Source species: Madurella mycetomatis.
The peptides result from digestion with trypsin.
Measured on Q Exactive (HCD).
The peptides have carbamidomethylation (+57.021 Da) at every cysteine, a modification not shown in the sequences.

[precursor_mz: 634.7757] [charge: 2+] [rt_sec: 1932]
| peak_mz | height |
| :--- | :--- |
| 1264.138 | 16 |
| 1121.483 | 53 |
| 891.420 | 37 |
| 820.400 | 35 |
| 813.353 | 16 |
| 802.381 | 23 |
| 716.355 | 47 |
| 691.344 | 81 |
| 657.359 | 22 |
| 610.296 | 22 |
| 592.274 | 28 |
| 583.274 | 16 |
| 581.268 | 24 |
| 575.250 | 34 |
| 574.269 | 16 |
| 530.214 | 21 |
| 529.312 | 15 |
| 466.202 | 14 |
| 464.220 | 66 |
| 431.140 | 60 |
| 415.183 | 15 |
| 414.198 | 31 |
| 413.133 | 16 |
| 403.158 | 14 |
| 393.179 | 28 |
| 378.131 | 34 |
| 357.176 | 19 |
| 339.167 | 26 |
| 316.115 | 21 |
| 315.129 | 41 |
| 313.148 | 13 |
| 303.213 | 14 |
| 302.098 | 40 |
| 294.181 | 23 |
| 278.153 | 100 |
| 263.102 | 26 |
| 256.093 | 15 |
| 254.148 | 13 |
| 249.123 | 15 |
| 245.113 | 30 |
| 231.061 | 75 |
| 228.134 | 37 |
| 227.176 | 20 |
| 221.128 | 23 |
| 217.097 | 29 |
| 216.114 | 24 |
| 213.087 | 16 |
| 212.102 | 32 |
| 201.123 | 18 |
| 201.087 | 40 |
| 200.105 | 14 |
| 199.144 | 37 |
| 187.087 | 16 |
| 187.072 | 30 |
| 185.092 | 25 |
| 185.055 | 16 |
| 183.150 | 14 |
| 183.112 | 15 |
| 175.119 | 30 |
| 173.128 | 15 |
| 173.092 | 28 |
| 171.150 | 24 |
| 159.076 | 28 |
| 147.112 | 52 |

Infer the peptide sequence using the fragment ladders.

A neutral mass of 1267.537 Da follows from the precursor at m/z 634.7757 with charge 2+.

y series, read from the C-terminus, beginning at water plus a proton (19.018):
y1 147.112: +128.094 = K
y2 278.153: +131.041 = M
y3 393.179: +115.026 = D
y4 464.220: +71.041 = A
y5 592.274: +128.054 = Q
y6 691.344: +99.070 = V
y7 820.400: +129.056 = E
y8 891.420: +71.020 = A
y10 1121.483: +230.063 = maybe D + D
Intact peptide (MH+) less the final y ion: 147.06 = F

b ladder, read from the N-terminal end, beginning with a proton (1.007):
b2 263.102: +262.095 = a mass that would fit D + F, or M + M
b3 378.131: +115.029 = D

The complement of y 1121.483 lies 115.03 from b 263.102: maybe D

Result: F<115.03>DAEVQADMK, incomplete where a mass is shown.

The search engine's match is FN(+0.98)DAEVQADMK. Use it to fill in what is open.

Gap 115.03 -> N(+0.98) (115.027)
Total: 1267.539 Da calculated, 1267.537 Da from the precursor.

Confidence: very strong, 99%
Ion assignments:
| m/z | ion |
|---|---|
| 147.11 | y1 |
| 263.10 | b2 |
| 278.15 | y2 |
| 302.10 | int N(+0.98)DA |
| 315.13 | int QAD |
| 316.12 | int DAE |
| 339.17 | int EVQ-H2O |
| 357.18 | int EVQ |
| 378.13 | b3 |
| 393.18 | y3 |
| 414.20 | int VQAD |
| 415.18 | int DAEV |
| 431.14 | int N(+0.98)DAE |
| 464.22 | y4 |
| 574.27 | y5-H2O |
| 575.25 | y5-NH3 |
| 592.27 | y5 |
| 691.34 | y6 |
| 802.38 | y7-H2O |
| 820.40 | y7 |
| 891.42 | y8 |
| 1121.48 | y10 |